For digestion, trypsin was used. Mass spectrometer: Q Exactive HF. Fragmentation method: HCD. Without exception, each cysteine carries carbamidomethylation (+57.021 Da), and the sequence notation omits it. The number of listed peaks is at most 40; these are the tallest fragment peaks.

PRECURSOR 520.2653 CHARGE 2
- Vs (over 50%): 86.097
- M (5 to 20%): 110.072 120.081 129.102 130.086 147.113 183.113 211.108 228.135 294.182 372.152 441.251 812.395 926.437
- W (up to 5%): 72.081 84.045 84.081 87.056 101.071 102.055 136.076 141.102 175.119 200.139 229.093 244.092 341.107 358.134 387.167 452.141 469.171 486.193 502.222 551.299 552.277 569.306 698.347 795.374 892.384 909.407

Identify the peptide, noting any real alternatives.
INNEQFFK 99%

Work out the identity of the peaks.
imm(L/I) = 86.097, y1 = 147.113, y7 = 926.437, imm(F) = 120.081, y1-H2O = 129.102, y2 = 294.182, y3 = 441.251, y6 = 812.395, b2 = 228.135, b2-NH3 = 211.108, y1-NH3 = 130.086, internal-NEQ = 372.152, internal-NNE = 358.134, internal-NN = 229.093, y7-NH3 = 909.407, internal-NNEQ = 486.193, a2 = 200.139, imm(K-NH3) = 84.081, y4 = 569.306, imm(E) = 102.055, imm(N) = 87.056, y5 = 698.347, imm(Q) = 101.071, internal-NE = 244.092, y4-NH3 = 552.277, y4-H2O = 551.299, imm(E-H2O) = 84.045, y6-NH3 = 795.374

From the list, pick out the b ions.
b2.

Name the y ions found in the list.
y1, y2, y3, y4, y5, y6 and y7.